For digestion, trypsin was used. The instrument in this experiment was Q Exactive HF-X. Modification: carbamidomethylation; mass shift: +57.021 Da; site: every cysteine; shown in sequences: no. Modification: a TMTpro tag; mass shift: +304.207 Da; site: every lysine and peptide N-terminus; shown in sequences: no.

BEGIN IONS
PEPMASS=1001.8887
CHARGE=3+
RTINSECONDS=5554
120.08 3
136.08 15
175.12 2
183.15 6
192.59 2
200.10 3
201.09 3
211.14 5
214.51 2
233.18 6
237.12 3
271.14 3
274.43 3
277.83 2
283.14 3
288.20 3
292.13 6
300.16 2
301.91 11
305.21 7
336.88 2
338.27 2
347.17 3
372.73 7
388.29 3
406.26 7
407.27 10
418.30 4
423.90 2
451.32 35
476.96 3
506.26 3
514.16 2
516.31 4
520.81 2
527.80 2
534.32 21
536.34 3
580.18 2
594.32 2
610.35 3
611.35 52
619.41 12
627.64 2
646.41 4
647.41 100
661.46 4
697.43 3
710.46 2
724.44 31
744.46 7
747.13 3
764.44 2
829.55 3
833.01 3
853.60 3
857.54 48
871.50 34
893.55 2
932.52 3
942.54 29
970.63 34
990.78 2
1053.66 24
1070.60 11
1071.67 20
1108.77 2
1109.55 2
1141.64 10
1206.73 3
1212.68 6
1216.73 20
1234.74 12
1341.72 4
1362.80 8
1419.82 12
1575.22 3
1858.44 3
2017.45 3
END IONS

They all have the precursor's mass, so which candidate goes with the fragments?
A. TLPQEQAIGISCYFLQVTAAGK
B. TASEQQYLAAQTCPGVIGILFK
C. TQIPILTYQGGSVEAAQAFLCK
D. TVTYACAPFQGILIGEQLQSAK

The answer is TQIPILTYQGGSVEAAQAFLCK, option C. How many b and y ions does each candidate match? 3 for A, 2 for B, 19 for C and 2 for D.

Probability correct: 99%
Peaks accounted for: 120.08 [immonium F]; 136.08 [immonium Y]; 183.15 [internal IP-28]; 200.10 [internal AQ]; 201.09 [internal EA]; 211.14 [internal IP]; 271.14 [internal AAQ]; 292.13 [internal YQ]; 300.16 [internal VEA]; 305.21 [tag ion]; 347.17 [internal QAF]; 406.26 [b1]; 451.32 [y1]; 506.26 [internal LTYQ]; 516.31 [b2-18]; 534.32 [b2]; 594.32 [y2-17]; 611.35 [y2]; 619.41 [a3]; 647.41 [b3]; 724.44 [y3]; 744.46 [b4]; 829.55 [a5]; 857.54 [b5]; 871.50 [y4]; 942.54 [y5]; 970.63 [b6]; 1053.66 [b7-18]; 1070.60 [y6]; 1071.67 [b7]; 1141.64 [y7]; 1212.68 [y8]; 1216.73 [b8-18]; 1234.74 [b8]; 1341.72 [y9]; 1362.80 [b9]; 1419.82 [b10]